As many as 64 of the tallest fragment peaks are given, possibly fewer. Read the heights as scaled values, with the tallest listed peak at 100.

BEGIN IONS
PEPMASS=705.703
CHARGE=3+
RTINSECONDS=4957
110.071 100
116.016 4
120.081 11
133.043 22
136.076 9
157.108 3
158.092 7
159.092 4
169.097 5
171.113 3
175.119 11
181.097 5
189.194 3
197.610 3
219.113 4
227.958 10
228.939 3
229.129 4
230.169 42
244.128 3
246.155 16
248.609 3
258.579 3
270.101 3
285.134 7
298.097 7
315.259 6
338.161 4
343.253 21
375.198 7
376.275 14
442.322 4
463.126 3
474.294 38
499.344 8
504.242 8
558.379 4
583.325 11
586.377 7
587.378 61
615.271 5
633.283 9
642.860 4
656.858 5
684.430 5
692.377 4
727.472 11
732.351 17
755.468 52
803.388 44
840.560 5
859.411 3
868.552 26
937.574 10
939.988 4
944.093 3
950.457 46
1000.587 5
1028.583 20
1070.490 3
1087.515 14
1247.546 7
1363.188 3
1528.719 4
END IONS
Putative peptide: (tmt)-IMLPALC(cam)HFAVEEEAR (confidence 99%)
Modified residues: a TMT 6/10/11-plex tag on the N-terminus and carbamidomethylation on C7; Elemental formula: C91[13C]4H152N23[15N]O26S2; Explained intensity: 85%; Bond coverage: 15 of 15; Measured neutral mass: 2114.087 Da; Order not fixed by the main ion series: none
Fragment annotation: {"175.119": "y1", "246.155": "y2", "375.198": "y3", "504.242": "y4", "633.283": "y5", "732.351": "y6", "803.388": "y7", "950.457": "y8", "1087.515": "y9", "1247.546": "y10", "1528.719": "y13", "343.253": "b1", "474.294": "b2", "587.378": "b3", "684.430": "b4", "755.468": "b5", "868.552": "b6", "1028.583": "b7", "583.325": "b8++", "656.858": "b9++", "692.377": "b10++", "157.108": "y1-H2O", "158.092": "y1-NH3", "229.129": "y2-NH3", "615.271": "y5-H2O", "1070.490": "y9-NH3", "315.259": "a1", "727.472": "a5", "840.560": "a6", "1000.587": "a7", "169.097": "internal PA", "171.113": "internal AV", "219.113": "internal FA", "270.101": "internal C(cam)H-CO", "285.134": "internal HF", "298.097": "internal C(cam)H", "110.071": "imm(H)", "120.081": "imm(F)", "133.043": "imm(C(cam))", "230.169": "tag ion"}

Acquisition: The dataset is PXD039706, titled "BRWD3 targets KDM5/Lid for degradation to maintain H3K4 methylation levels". The sample originates from Drosophila melanogaster. The sample: material: embryos; time: 18-24 h after egg laying; extract: anti-HA immunoprecipitation; mixed conditions: BRWD3-HA IP and Oregon-R control IP, 3 replicates each. Enzyme: trypsin. Instrument used: Orbitrap Fusion. Fragmentation used: HCD.